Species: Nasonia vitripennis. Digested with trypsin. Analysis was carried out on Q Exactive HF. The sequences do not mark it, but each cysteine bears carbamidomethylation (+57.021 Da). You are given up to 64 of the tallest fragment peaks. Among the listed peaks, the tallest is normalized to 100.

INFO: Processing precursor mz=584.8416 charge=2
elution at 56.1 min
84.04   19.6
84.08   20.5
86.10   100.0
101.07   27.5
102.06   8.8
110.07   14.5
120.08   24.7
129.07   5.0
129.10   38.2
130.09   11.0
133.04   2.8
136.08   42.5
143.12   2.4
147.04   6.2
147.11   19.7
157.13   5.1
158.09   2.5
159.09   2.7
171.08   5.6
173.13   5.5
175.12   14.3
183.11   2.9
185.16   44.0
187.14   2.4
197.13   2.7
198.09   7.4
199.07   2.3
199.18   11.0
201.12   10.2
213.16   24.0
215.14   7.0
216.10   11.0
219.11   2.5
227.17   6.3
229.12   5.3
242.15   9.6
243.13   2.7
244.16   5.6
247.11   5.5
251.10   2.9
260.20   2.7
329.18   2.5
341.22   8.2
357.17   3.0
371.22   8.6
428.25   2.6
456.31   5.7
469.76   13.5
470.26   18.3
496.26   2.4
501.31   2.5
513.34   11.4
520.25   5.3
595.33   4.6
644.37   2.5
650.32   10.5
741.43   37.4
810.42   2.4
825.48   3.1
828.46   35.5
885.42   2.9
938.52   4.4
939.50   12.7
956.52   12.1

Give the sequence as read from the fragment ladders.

The 2+ precursor ion, m/z 584.8416, has neutral mass 1167.669 Da.

y series, C-terminal end first, starting from the mass of water plus a proton (19.018):
y1 147.11: +128.09 = K
y(n) 456.31: +309.20 = a stretch that the mass alone does not identify
y(n) 513.34: +57.03 = G
y(n) 644.37: +131.03 = M
y(n) 741.43: +97.06 = P
y(n) 828.46: +87.03 = S
y(n) 956.52: +128.06 = Q
What is left from the last y ion to MH+: 212.16 = a gap that may be L/I + V (this step gives no order)

Reading from the N-terminal end, the b series starts at a proton (1.007):
b2 213.16: +212.15 = a gap that may be L/I + V (this step gives no order)
b3 341.22: +128.06 = Q
b4 428.25: +87.03 = S
b(n) 810.42: +382.17 = a stretch that the mass alone does not identify
From the end of the b ladder to the whole peptide (MH+, less water): 340.25 = a stretch that the mass alone does not identify

From b 810.42, y 456.31 and the neutral mass: 97.05 = P
From b 810.42, y 147.11 and the neutral mass: 212.15 = a gap that may be L/I + V (this step gives no order)

Reading, N- to C-terminus: [212.15 Da]QSPMGP[212.15 Da]K (unresolved stretches are given as masses).

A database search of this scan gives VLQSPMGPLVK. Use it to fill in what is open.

The gap of 212.15 is VL, calculated 212.152.
The gap of 212.15 is LV, calculated 212.152.
Peptide mass: 1167.669 Da (calculated).

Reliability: 99%
Fragment annotation:
Q-NH3 immonium: 84.04
K-NH3 immonium: 84.08
L/I immonium: 86.10
Q immonium: 101.07
y1-H2O: 129.10
y1-NH3: 130.09
y1: 147.11
a2: 185.16
internal QS-H2O: 198.09
b2: 213.16
internal QS: 216.10
internal LQ: 242.15
internal LQS: 329.18
b3: 341.22
y7^2: 371.22
b4: 428.25
y4: 456.31
y9-H2O^2: 469.76
internal PMGPL: 496.26
y5: 513.34
y6: 644.37
y7: 741.43
b8: 810.42
y8: 828.46
y9-H2O: 938.52
y9-NH3: 939.50
y9: 956.52